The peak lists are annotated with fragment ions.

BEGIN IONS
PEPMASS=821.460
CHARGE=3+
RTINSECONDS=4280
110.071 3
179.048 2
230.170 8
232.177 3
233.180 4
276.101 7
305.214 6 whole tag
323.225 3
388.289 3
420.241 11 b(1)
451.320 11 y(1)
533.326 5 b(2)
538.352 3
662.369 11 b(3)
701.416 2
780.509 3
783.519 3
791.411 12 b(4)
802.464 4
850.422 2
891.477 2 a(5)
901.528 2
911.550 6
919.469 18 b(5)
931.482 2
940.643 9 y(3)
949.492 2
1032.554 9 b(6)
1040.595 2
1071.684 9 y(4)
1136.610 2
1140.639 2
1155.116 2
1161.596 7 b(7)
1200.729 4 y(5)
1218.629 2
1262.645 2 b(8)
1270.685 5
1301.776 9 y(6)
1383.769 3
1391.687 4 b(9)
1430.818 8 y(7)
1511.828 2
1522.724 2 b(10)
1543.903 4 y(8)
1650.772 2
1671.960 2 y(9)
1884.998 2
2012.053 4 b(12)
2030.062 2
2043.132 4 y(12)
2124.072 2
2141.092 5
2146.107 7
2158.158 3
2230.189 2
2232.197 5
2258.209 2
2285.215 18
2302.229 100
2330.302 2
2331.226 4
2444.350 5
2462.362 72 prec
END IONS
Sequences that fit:
1) [+304.2071]-DLEEQIETEMGK[+304.2071]K[+304.2071] | secure
Mods: a TMTpro tag on the N-terminus, a TMTpro tag on K12 and a TMTpro tag on K13
Chemical formula: C88[13C]21H183N19[15N]6O35S
Calculated mass: 2461.3556 Da
Intensity explained: 48%
Bond coverage: 11 of 12
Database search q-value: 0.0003
Order not shown by the fragments: G11-K12

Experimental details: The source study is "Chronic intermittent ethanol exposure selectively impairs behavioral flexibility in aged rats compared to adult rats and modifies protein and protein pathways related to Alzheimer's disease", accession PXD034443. Sample origin: Rattus norvegicus. Sample details: material: hippocampus; time: aged (70 weeks old at start); tmt mix: ethanol gavage and water gavage rats; fraction: 18. Protein cleavage by trypsin. Recorded on Q Exactive HF.